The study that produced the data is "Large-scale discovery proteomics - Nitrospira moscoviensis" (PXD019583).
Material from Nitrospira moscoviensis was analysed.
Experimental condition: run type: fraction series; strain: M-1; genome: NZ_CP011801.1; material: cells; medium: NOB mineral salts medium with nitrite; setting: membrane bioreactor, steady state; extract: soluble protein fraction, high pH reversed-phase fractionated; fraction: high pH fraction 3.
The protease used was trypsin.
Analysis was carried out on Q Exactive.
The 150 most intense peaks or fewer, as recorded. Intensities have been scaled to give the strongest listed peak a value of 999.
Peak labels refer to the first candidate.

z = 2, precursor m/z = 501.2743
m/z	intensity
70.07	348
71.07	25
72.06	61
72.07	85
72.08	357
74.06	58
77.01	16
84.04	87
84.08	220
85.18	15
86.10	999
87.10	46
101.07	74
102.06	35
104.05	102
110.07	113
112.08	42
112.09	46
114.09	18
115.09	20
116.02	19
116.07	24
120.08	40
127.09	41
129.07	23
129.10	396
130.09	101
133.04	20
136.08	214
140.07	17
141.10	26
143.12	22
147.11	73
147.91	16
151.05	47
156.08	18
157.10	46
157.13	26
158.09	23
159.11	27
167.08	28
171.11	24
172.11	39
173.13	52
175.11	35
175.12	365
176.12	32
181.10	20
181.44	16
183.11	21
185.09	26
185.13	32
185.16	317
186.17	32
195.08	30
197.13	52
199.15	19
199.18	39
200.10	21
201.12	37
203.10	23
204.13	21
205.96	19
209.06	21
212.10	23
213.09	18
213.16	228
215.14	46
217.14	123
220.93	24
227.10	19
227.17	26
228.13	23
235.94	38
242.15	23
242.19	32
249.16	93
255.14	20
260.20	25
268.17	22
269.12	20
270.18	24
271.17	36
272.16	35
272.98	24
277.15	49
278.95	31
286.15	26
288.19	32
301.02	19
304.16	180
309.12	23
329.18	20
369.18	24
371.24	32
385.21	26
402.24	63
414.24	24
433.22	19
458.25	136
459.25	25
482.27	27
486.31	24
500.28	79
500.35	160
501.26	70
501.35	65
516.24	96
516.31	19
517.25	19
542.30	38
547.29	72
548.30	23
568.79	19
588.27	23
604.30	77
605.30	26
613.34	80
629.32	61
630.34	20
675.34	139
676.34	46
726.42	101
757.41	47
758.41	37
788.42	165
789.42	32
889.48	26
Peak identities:
70.07,immonium P
71.07,immonium P 13C
84.04,immonium E-H2O
84.08,immonium K-NH3
86.10,immonium L/I
87.10,immonium L/I 13C
102.06,immonium E
104.05,immonium M
112.09,immonium R-NH3
158.09,y1-NH3
175.12,y1
176.12,y1 13C
217.14,a2
286.15,y2-H2O
304.16,y2
486.31,b4
516.24,y4
629.32,y5
757.41,y6
What it could be:
  MLKLPDER (fairly high, 95%)
Taxon: Nitrospira moscoviensis
Observed mass: 1000.534 Da
Order not shown by the fragments: M1-L2, P5-D6
Probably mixed in: VLLASDVQR [z=2] - b2 213.16, y3 402.24, y5 604.30, y6 675.34, y7 788.42